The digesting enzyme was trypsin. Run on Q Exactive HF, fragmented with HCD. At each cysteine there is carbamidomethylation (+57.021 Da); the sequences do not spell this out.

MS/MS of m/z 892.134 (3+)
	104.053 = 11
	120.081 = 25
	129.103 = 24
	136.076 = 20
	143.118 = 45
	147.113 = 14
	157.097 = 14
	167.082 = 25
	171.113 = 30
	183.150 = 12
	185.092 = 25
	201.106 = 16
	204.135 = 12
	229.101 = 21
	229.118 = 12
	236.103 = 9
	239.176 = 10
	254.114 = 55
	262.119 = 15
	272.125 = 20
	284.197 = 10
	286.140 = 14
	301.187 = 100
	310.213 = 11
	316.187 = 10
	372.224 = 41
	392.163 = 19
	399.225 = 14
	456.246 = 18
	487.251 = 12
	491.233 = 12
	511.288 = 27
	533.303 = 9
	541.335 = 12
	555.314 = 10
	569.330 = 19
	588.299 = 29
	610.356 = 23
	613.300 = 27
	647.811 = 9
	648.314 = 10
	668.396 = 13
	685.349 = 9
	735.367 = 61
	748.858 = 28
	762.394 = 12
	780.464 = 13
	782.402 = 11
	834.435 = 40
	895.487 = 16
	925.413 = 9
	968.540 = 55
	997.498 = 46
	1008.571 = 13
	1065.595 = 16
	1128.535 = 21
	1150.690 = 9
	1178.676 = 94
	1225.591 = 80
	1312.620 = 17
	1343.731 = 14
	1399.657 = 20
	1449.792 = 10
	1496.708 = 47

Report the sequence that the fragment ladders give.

Since the precursor at m/z 892.134 has charge 3+, its neutral mass is 2673.380 Da.

Here is the y series, read from the C-terminus and starting from water plus a proton (19.018):
y1 147.113: +128.095 = K
y2 204.135: +57.022 = G
y3 301.187: +97.052 = P
y4 372.224: +71.037 = A
y5 487.251: +115.027 = D
y6 588.299: +101.048 = T
y7 735.367: +147.068 = F
y8 834.435: +99.068 = V
y9 997.498: +163.063 = Y
y10 1128.535: +131.037 = M
y11 1225.591: +97.056 = P
y12 1312.620: +87.029 = S
y13 1399.657: +87.037 = S
y14 1496.708: +97.051 = P
Final y -> MH+: 1177.68 = a gap, left open

Here is the b series, read from the N-terminus and starting from a proton (1.007):
b2 171.113: +170.106 = a gap that may be A + V, or G + L/I (this step gives no order)
b3 284.197: +113.084 = L/I
b4 399.225: +115.028 = D
b5 456.246: +57.021 = G
b6 569.330: +113.084 = L/I
b7 668.396: +99.066 = V
b? 968.540: +300.144 = a gap, left open
b? 1065.595: +97.055 = P
b? 1178.676: +113.081 = L/I
b? 1449.792: +271.116 = a gap that may be D + R (this step gives no order)

That gives <170.106>LDGLV<300.144>PLPSSPMYVFTDAPGK; these steps do not settle the rest. Read L as L or I.

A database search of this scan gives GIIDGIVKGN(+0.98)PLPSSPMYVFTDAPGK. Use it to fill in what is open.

Gap 170.106 -> GI (170.106)
Gap 300.144 -> KGN(+0.98) (300.143)
Calculated mass 2673.372 Da; observed 2673.380 Da.

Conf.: high, 95%
Fragment annotation: 104.053 is M immonium | 120.081 is F immonium | 129.103 is y1-H2O | 136.076 is Y immonium | 143.118 is a2 | 147.113 is y1 | 157.097 is int(PS-CO) | 167.082 is int(PS-H2O) | 171.113 is b2 | 185.092 is int(PS) | 201.106 is int(PM-CO) | 204.135 is y2 | 229.101 is int(PM) | 229.118 is int(ID) | 254.114 is int(PSS-H2O) | 272.125 is int(PSS) | 284.197 is b3 | 286.140 is y6-NH3++ | 301.187 is y3 | 372.224 is y4 | 392.163 is int(PMY) | 399.225 is b4 | 456.246 is b5 | 487.251 is y5 | 491.233 is int(PMYV) | 533.303 is b11++ | 541.335 is a6 | 569.330 is b6 | 588.299 is y6 | 613.300 is y11++ | 647.811 is y12-H2O++ | 648.314 is y12-H2O++ iso1 | 668.396 is b7 | 735.367 is y7 | 748.858 is y14++ | 834.435 is y8 | 968.540 is b10 | 997.498 is y9 | 1065.595 is b11 | 1128.535 is y10 | 1150.690 is a12 | 1178.676 is b12 | 1225.591 is y11 | 1312.620 is y12 | 1399.657 is y13 | 1449.792 is b15 | 1496.708 is y14